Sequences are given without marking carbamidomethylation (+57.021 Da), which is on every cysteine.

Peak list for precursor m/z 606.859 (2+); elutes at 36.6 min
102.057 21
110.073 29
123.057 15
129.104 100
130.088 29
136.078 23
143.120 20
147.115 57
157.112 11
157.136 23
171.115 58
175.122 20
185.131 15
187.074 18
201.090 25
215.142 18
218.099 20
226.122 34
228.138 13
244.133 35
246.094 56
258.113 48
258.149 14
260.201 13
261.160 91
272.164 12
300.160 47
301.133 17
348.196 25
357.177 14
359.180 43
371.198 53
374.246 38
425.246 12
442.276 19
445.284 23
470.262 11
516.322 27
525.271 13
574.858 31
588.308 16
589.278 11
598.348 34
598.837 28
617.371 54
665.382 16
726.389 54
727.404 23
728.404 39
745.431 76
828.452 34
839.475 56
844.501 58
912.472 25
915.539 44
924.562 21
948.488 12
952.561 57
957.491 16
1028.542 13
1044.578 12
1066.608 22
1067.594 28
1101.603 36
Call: RPIETEILNK (confidence 0.90)
Modifications: none
Chemical formula: C53H93N15O17
Bonds covered: 4 of 9
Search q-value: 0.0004
From protein: 3'-5' exonuclease DinG (dinG, A0A1D2LZY0)
Residues: 225-234
Observed mass: 1211.703 Da
Residues whose order the peaks leave open: R1-E6
Ion assignments: 147.115 = y(1) | 261.160 = y(2) | 374.246 = y(3) | 726.389 = b(6) | 839.475 = b(7) | 952.561 = b(8) | 1066.608 = b(9) | 129.104 = y(1)-H2O | 130.088 = y(1)-NH3 | 244.133 = y(2)-NH3 | 828.452 = y(7)-H2O | 924.562 = a(8) | 598.348 = prec-NH3^2 | 102.057 = immonium E
Probably mixed in: LGEAVQTAALNK (2+), giving 171.115 = b(2) | 300.160 = b(3) | 371.198 = b(4) | 445.284 = y(4) | 516.322 = y(5) | 617.371 = y(6) | 745.431 = y(7) | 844.501 = y(8) | 915.539 = y(9) | 1044.578 = y(10) | 1101.603 = y(11)

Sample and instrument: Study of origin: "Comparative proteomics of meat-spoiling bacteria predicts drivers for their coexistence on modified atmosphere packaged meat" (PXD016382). Sample conditions: material: bacterial cells; medium: meat simulation medium; time: exponential growth phase. Proteolytic enzyme: trypsin. MS instrument: Q Exactive HF-X | fragmentation: HCD.